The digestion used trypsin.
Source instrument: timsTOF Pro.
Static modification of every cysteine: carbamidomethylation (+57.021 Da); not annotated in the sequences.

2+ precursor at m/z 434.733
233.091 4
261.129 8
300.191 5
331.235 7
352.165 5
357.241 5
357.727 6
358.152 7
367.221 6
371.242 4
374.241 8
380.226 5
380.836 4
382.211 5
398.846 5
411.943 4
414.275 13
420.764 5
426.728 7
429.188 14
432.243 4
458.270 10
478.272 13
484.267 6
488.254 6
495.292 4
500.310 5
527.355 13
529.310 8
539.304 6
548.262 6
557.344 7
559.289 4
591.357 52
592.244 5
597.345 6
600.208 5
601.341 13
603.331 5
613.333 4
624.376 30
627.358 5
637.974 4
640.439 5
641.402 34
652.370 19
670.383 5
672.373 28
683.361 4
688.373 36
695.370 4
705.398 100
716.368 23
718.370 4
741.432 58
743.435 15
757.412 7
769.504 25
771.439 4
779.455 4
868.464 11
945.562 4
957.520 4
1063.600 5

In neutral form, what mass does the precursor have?
The expression (m/z − 1.00728) × 2 evaluates to 867.451 Da.

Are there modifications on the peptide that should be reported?
Yes, it has oxidation on M4.

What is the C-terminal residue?
Lysine, symbol K.

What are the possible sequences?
{"YNLM(ox)AIK": "95%"}

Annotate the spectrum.
331.235 y3, 478.272 y4, 591.357 y5, 705.398 y6, 527.355 y5-CH4SO, 641.402 y6-CH4SO, 688.373 y6-NH3, 592.244 b5-NH3, 868.464 p

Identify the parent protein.
CCT-theta (L914_18331, W2FXR2), residues 332 to 338; the same sequence is also encoded elsewhere (other genes: 1).

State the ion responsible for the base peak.
The annotation at m/z 705.398 is y6, which stands for the last 6 residues (NLMAIK), charge 1+.

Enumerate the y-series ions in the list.
y3, y4, y5 and y6.